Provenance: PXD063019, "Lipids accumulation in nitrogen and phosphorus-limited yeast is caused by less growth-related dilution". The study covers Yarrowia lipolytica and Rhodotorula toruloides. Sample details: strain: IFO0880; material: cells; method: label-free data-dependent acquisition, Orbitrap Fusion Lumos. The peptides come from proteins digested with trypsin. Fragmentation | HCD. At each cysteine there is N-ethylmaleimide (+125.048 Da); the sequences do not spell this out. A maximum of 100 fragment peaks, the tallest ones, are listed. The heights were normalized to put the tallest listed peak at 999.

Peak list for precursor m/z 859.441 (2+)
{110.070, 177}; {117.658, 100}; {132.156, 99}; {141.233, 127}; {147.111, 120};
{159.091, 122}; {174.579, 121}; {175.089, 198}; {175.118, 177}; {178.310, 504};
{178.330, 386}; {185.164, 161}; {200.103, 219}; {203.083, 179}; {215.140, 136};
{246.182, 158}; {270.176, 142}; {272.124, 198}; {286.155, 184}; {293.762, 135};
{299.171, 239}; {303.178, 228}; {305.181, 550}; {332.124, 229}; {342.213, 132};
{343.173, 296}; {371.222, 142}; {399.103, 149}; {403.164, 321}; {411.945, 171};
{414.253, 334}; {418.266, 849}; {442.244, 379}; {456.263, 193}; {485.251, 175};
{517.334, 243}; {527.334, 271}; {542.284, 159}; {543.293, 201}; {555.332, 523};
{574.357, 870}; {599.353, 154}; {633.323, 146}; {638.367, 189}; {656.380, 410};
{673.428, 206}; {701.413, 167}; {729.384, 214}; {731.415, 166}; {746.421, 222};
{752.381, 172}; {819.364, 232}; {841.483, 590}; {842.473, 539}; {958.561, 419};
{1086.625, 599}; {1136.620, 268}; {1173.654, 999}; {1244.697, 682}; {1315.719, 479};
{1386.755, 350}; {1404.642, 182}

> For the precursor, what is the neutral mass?
Mass (neutral) 1716.867 Da, computed as (m/z − 1.00728) × 2.

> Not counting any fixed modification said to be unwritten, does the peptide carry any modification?
No modification to report.

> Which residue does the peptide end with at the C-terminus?
It is lysine (K).

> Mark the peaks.
1173.654 → y12
1244.697 → y13
1086.625 → y11
841.483 → y8-H2O
842.473 → y8-NH3
1315.719 → y14
958.561 → y9
1386.755 → y15
403.164 → b4
517.334 → y5
332.124 → b3
175.089 → a2
272.124 → internal AEA
203.083 → b2
246.182 → y2
147.111 → y1

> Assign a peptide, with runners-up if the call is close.
MAEAAASGAVNDLTGLVK [99%]